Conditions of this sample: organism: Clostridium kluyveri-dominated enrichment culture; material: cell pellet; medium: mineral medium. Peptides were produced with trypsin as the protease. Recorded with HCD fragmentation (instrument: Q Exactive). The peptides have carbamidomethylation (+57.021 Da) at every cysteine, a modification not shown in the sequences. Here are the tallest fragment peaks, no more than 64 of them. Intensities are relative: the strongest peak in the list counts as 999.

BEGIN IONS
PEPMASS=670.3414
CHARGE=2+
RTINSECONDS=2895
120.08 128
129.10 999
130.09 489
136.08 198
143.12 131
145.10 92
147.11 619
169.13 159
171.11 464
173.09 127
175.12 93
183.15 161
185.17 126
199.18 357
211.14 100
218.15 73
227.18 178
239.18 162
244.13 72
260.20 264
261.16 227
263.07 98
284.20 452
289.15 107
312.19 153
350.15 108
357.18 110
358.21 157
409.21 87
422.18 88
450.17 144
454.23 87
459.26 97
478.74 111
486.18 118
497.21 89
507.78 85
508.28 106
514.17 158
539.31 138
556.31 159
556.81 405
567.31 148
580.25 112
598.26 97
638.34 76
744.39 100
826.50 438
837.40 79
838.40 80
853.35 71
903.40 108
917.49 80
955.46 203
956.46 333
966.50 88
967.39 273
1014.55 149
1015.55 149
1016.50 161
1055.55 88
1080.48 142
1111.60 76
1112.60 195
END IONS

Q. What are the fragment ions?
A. 147.11 = y1+; 260.20 = y2+; 826.50 = y7+; 539.31 = y9++; 263.07 = b2+; 514.17 = b4+; 853.35 = b7+; 967.39 = b8+; 1080.48 = b9+; 129.10 = y1-H2O+; 130.09 = y1-NH3+; 450.17 = b4-CH4SO+; 903.40 = b8-CH4SO+; 486.18 = a4+; 638.34 = precursor-CH4SO++; 357.18 = internal-IEN; 454.23 = internal-PIEN; 567.31 = internal-PIENL

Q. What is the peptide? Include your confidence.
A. M(ox)DNHPIENLLK (0.90)
Apparently also in the isolation window: VAIVPDHFTPNK/2 at m/z 669.36, with 171.11 = b2+; 261.16 = y2+; 284.20 = b3+; 358.21 = y3+; 459.26 = y4+; 955.46 = y8+